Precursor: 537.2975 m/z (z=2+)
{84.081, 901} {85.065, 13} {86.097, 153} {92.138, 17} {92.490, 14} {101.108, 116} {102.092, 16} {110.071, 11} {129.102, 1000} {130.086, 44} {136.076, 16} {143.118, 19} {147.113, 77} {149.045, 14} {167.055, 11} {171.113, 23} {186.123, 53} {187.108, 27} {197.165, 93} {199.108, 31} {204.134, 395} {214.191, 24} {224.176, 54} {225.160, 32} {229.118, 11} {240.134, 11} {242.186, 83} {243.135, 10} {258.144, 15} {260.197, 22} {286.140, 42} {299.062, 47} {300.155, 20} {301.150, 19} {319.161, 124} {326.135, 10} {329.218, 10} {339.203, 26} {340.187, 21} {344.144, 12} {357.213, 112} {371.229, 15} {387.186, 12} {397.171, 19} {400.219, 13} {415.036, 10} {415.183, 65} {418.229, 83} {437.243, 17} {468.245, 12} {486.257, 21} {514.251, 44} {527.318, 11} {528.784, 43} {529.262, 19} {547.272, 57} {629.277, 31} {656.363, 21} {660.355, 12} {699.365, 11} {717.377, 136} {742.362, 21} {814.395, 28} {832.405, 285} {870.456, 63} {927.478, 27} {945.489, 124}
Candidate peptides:
#1 KLN(+0.98)GIEVDGK, 99%
Chemical formula: C46H80N12O17 | Error: +3.7 ppm | Bond coverage: 9 of 9 | Protein: Extracellular solute-binding protein family 1 (Cthe_1020, A3DE73)
Fragment annotation:
ion	m/z
K-NH3 immonium	84.081
L/I immonium	86.097
a1	101.108
y1-H2O	129.102
y1-NH3	130.086
int GI-CO	143.118
y1	147.113
int GI	171.113
y2-H2O	186.123
y2-NH3	187.108
y2	204.134
a2	214.191
b2-H2O	224.176
b2-NH3	225.160
int LN(+0.98)	229.118
b2	242.186
int IE	243.135
int LN(+0.98)G	286.140
int GIE	300.155
y3-H2O	301.150
y3	319.161
int EVD-H2O	326.135
a3	329.218
b3-H2O	339.203
b3-NH3	340.187
int EVD	344.144
b3	357.213
y4-H2O	400.219
int N(+0.98)GIE	415.183
y4	418.229
b5	527.318
precursor-NH3 2+	528.784
y5-H2O	529.262
y5	547.272
b6	656.363
y6	660.355
y7-H2O	699.365
y7	717.377
y8-H2O	814.395
y8	832.405
b8	870.456
b9	927.478
y9	945.489

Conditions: The sample: organism: SEM1b microbial consortium (Ruminiclostridium thermocellum, Coprothermobacter proteolyticus, Methanothermobacter thermautotrophicus and others); material: cells from culture; medium: spruce cellulose medium; time: 38 h. The sample was digested using trypsin. For these measurements the instrument was Q Exactive and fragmentation was done by HCD.